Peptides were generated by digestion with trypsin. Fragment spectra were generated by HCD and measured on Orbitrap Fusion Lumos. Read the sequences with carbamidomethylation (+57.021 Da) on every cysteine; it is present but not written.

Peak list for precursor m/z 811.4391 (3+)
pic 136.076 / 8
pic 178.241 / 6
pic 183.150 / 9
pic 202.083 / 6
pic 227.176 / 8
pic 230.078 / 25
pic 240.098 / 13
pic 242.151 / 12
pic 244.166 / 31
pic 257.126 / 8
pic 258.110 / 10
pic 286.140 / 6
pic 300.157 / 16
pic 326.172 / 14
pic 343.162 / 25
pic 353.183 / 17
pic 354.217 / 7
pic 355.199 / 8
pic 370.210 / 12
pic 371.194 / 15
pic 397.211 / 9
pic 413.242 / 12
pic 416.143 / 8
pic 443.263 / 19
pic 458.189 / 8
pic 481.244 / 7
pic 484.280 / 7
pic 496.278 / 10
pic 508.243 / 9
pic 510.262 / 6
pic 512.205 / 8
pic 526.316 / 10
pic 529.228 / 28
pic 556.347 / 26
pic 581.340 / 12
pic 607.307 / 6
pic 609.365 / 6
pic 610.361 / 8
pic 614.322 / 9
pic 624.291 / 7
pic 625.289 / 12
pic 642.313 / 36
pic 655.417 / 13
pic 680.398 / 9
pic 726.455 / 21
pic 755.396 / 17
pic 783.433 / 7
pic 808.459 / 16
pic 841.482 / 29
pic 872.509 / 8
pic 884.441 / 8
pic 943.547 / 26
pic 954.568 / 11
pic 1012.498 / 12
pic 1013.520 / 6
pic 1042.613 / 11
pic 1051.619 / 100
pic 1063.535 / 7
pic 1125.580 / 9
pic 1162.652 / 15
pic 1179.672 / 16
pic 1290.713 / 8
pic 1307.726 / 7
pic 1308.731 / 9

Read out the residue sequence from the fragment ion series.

The precursor ion (m/z 811.4391, charge 3+) has a neutral mass of 2431.295 Da.

Reading the y ions from the C-terminus, with water plus a proton (19.018) as the start:
y2 244.166: +225.148 = possibly K + P (order not shown)
y4 443.263: +199.097 = possibly A + Q (order not shown)
y5 556.347: +113.084 = L/I
y6 655.417: +99.070 = V
y7 726.455: +71.038 = A
y8 841.482: +115.027 = D
y9 954.568: +113.086 = L/I
y10 1051.619: +97.051 = P
y11 1179.672: +128.053 = Q
y12 1307.726: +128.054 = Q
Difference between MH+ and the last y ion: 1124.58 = a gap (residues unknown)

b-ion series, N-terminus onward, starting at 1.007 (a proton):
b2 230.078: +229.071 = possibly D + N (order not shown)
b3 343.162: +113.084 = L/I
b4 458.189: +115.027 = D
b5 529.228: +71.039 = A
b6 642.313: +113.085 = L/I
b7 755.396: +113.083 = L/I
b8 884.441: +129.045 = E
b9 1012.498: +128.057 = Q
b10 1125.580: +113.082 = L/I

The steps fix [229.071 Da]LDALLEQLQQPLDAVL[199.097 Da][225.148 Da], where a mass stands for residues that they leave open. L stands for leucine or isoleucine, which have the same mass.

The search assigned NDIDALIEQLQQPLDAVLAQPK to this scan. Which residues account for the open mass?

229.071 Da is ND, whose residues add up to 229.070.
199.097 Da is AQ, whose residues add up to 199.096.
225.148 Da is PK, whose residues add up to 225.148.
Its calculated mass is 2431.296 Da, and the precursor gives 2431.295.

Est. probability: 0.99
Interpreted peaks: 202.083 a2, 227.176 internal LI, 230.078 b2, 240.098 internal EQ-H2O, 242.151 internal QL, 244.166 y2, 257.126 internal QQ, 258.110 internal EQ, 286.140 internal DAV, 300.157 internal IDA, 326.172 internal PLD, 343.162 b3, 353.183 internal IEQ-H2O, 354.217 y3-H2O, 355.199 y3-NH3, 370.210 internal QLQ, 371.194 internal IEQ, 397.211 internal PLDA, 413.242 internal IDAL, 443.263 y4, 458.189 b4, 484.280 internal LIEQ, 496.278 internal PLDAV, 512.205 b5-NH3, 526.316 y10(2+), 529.228 b5, 556.347 y5, 581.340 y11-H2O(2+), 609.365 internal PLDAVL, 625.289 b6-NH3, 642.313 b6, 655.417 y6, 726.455 y7, 755.396 b7, 841.482 y8, 884.441 b8, 943.547 y17-H2O(2+), 954.568 y9, 1012.498 b9, 1051.619 y10, 1125.580 b10, 1162.652 y11-NH3, 1179.672 y11, 1290.713 y12-NH3, 1307.726 y12, 1308.731 y12 iso1